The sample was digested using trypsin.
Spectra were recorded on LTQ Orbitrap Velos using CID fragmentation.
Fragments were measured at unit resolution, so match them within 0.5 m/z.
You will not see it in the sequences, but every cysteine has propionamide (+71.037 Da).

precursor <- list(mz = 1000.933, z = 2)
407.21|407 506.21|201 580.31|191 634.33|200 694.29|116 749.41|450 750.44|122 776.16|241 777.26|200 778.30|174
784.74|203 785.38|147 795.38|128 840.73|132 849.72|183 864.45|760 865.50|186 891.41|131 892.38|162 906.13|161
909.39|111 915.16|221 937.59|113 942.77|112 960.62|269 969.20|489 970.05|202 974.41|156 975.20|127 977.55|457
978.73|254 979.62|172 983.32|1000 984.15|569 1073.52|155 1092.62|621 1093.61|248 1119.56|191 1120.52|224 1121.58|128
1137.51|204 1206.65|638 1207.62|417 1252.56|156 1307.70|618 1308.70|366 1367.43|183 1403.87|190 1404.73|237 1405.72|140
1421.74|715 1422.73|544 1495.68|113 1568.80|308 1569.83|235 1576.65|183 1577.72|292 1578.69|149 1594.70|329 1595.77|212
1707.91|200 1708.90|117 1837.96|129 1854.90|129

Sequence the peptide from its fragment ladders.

The precursor ion (m/z 1000.933, charge 2+) has a neutral mass of 1999.851 Da.

Reading from the C-terminal end, the y series starts at water plus a proton (19.018):
y 407.21: +388.19 = a gap (residues unknown)
y 506.21: +99.00 = V
y 634.33: +128.12 = K/Q
y 749.41: +115.08 = D
y 864.45: +115.04 = D
y 977.55: +113.10 = L/I
y 1092.62: +115.07 = D
y 1206.65: +114.03 = N
y 1307.70: +101.05 = T
y 1421.74: +114.04 = N
y 1568.80: +147.06 = F
Step from the last y ion to MH+: 432.06 = a gap (residues unknown)

Starting from a proton (1.007), the b series reads from the N-terminus:
b 580.31: +579.30 = a gap (residues unknown)
b 694.29: +113.98 = N
b 795.38: +101.09 = T
b 909.39: +114.01 = N
b 1137.51: +228.12 = a gap that fits D + L/I, or E + V, or M + P, or N + N (order open)
b 1252.56: +115.05 = D
b 1367.43: +114.87 = D
b 1495.68: +128.25 = K/Q
b 1594.70: +99.02 = V
b 1707.91: +113.21 = L/I
b 1854.90: +146.99 = maybe F, or M(+15.99)
What remains between the final b ion and the whole peptide (MH+, less water)? 127.95 = K/Q

What the steps support is {432.06}FNTNDLDD(K/Q)VL{146.99}(K/Q); they leave the rest open. Each L may be isoleucine.

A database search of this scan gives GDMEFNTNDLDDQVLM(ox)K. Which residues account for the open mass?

432.06 Da is GDME, whose residues add up to 432.131.
146.99 Da is M(ox), whose residues add up to 147.035.
The whole peptide comes to 1999.850 Da, against 1999.851 measured.

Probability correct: 99%
Fragment annotation: y3 = 407.21, y4 = 506.21, y5 = 634.33, y6 = 749.41, y7 = 864.45, y8 = 977.55, y9 = 1092.62, y10 = 1206.65, y11 = 1307.70, y12 = 1421.74, y13 = 1568.80, y14^2 = 849.72, y15^2 = 915.16, b5 = 580.31, b6 = 694.29, b7 = 795.38, b8 = 909.39, b10 = 1137.51, b11 = 1252.56, b12 = 1367.43, b13 = 1495.68, b14 = 1594.70, b15 = 1707.91, b16 = 1854.90, y8-NH3 = 960.62, y12-NH3 = 1404.73, y15-H2O^2 = 906.13, b8-H2O = 891.41, b8-NH3 = 892.38, b10-H2O = 1119.56, b10-NH3 = 1120.52, b14-H2O = 1576.65, b14-NH3 = 1577.72, y6 isotope = 750.44, y7 isotope = 865.50, y8 isotope = 978.73, y9 isotope = 1093.61, b10-NH3 isotope = 1121.58, y10 isotope = 1207.62, y11 isotope = 1308.70, y12-NH3 isotope = 1405.72, y12 isotope = 1422.73, y13 isotope = 1569.83, b14-NH3 isotope = 1578.69, b14 isotope = 1595.77, b15 isotope = 1708.90